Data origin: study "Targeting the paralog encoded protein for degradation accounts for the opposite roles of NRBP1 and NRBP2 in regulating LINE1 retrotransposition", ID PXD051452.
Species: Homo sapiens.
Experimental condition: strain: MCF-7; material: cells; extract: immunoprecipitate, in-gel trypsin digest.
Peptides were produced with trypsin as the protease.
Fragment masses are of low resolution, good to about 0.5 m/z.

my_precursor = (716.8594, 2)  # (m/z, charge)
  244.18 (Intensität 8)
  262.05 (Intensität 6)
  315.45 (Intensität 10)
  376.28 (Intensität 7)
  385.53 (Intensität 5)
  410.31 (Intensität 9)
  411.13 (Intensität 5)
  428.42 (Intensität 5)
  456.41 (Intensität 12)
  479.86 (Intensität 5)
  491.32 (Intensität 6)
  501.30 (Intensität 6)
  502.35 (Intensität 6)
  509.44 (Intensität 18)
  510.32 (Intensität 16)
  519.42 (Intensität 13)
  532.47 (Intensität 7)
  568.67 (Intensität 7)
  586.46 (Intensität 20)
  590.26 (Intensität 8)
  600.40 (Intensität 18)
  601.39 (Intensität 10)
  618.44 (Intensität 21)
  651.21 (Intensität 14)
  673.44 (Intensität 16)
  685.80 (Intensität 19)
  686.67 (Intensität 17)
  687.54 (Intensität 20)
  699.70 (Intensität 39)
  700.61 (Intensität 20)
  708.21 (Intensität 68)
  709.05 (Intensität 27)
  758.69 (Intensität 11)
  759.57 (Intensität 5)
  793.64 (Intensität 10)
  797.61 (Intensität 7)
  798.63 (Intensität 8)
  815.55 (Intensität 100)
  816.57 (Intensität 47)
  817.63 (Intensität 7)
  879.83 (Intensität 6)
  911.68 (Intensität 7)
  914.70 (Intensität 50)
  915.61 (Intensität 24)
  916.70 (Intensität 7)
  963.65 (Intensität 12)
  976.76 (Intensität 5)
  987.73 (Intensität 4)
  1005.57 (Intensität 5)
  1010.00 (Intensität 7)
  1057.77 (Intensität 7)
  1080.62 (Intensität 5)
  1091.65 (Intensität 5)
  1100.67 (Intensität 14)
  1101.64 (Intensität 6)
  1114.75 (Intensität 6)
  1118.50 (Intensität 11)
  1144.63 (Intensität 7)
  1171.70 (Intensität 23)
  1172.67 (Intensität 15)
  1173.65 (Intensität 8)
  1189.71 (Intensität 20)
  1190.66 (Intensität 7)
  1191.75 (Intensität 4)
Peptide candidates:
* C[+57.0215]TGGE[+14.0157]VGATSALAPK, probability 90%
Modified residues: carbamidomethylation on C1 and methylation on E5
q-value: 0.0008
Protein: Large ribosomal subunit protein uL11 (RPL12, P30050)
Location: 17-31
Observed mass: 1431.704 Da
Order taken from the database: C1-G3, S10-A11, P14-K15
Fragment annotation:
m/z 315.45: y3 +APK
m/z 428.42: y4 +L
m/z 586.46: y6 +SA
m/z 687.54: y7 +T
m/z 758.69: y8 +A
m/z 815.55: y9 +G
m/z 914.70: y10 +V
m/z 1057.77: y11 +E[+14.0157]
m/z 1114.75: y12 +G
m/z 376.28: b4
m/z 519.42: b5 +E[+14.0157]
m/z 618.44: b6 +V
m/z 1005.57: b11
m/z 1118.50: b12 +L
m/z 1189.71: b13 +A
m/z 410.31: y4-H2O
m/z 797.61: y9-H2O
m/z 798.63: y9-NH3
m/z 244.18: b2-H2O
m/z 501.30: b5-H2O
m/z 600.40: b6-H2O
m/z 1100.67: b12-H2O
m/z 491.32: a5
m/z 1171.70: y13 or b13-H2O
m/z 708.21: precursor-H2O++
m/z 759.57: y8 isotope
m/z 816.57: y9 isotope
m/z 915.61: y10 isotope
m/z 1190.66: b13 isotope